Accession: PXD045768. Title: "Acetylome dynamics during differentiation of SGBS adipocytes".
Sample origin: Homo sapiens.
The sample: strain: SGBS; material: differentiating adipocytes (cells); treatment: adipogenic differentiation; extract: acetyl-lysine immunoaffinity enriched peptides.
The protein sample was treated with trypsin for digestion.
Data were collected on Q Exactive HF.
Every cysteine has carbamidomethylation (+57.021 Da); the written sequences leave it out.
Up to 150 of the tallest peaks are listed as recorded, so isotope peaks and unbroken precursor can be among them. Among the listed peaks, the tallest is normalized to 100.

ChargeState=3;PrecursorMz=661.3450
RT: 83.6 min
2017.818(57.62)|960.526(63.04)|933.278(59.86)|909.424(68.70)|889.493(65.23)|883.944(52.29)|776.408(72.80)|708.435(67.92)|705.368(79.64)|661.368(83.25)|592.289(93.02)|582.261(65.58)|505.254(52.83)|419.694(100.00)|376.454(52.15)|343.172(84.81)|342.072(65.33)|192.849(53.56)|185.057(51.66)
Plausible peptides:
- HSGSGGVGQAAIAIALSLGCR (confidence 0.90)
PTMs: only the fixed ones
Molecular formula: C82H140N28O27S
Calculated monoisotopic mass: 1981.0163 Da
Error: -1.6 ppm
Share of listed intensity explained: 51%
Backbone bonds with an ion: 9 of 20
From protein: Fatty acid synthase (FASN, P49327)
Protein positions: 1674-1694
Observed mass: 1981.013 Da
Order taken from the database: H1-V7, G8-A10, L18-R21
What each peak is: 419.694 [b_10++]; 592.289 [y_5]; 705.368 [y_6]; 776.408 [y_7]; 909.424 [b_11]; 582.261 [b_7]; 889.493 [y_8]; 960.526 [y_9]; 505.254 [y_4]